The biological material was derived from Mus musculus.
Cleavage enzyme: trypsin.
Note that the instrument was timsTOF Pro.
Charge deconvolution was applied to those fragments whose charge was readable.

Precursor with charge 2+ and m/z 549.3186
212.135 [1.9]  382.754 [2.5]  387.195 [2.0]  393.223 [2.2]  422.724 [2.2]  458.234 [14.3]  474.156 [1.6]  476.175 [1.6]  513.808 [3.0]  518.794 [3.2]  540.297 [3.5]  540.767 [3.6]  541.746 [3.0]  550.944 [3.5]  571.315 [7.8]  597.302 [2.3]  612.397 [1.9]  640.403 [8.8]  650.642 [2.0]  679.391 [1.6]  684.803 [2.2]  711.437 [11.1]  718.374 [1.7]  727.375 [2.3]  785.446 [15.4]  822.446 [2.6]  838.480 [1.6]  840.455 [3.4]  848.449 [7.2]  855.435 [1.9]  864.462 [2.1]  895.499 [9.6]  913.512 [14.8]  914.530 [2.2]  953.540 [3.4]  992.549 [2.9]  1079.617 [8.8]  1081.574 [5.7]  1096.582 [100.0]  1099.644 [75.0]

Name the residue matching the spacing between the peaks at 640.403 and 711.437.
A residue mass of 71.037, that of alanine (A), matches the observed gap of 71.034.

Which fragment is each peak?
y3 (387.195), y4 (458.234), y5 (571.315), y6 (785.446), y6(2+) (393.223), y7 (913.512), y8(2+) (513.808), b5 (640.403), b6 (711.437), y7-18 (895.499)

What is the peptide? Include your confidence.
ALQK(hib)LAPDR (0.90)

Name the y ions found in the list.
y3, y4, y5, y6, y7 and y8.